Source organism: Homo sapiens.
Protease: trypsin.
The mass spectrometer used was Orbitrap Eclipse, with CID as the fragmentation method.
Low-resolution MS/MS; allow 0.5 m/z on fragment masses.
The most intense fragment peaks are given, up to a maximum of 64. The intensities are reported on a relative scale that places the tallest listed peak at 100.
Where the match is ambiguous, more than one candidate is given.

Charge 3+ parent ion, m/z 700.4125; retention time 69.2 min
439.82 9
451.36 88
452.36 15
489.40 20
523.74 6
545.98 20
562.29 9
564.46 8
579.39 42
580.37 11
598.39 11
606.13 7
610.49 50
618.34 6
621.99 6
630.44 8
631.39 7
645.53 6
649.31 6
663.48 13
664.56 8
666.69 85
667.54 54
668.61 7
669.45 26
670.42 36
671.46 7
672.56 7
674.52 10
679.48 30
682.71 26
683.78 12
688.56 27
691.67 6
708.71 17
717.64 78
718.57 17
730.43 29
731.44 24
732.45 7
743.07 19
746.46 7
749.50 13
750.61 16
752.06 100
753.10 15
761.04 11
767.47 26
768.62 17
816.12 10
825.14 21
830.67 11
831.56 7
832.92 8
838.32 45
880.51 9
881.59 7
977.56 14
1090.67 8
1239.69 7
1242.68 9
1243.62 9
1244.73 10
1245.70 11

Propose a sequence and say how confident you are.
(+304.21)-SSAISAGVIEITSQK(+304.21)
Estimated confidence: very strong

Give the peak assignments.
  439.82 b7 2+
  451.36 y1
  452.36 y1 M+1
  489.40 b8 2+
  545.98 b9 2+
  562.29 y7 2+ or y2-NH3
  579.39 y2
  580.37 y2 M+1
  610.49 b10 2+
  663.48 b4
  717.64 b12 2+
  749.50 y4-H2O
  752.06 b13-H2O 2+
  761.04 b13 2+
  767.47 y4
  768.62 y4 M+1
  816.12 b14-H2O 2+
  825.14 b14 2+
  880.51 y5
  977.56 b8
  1090.67 b9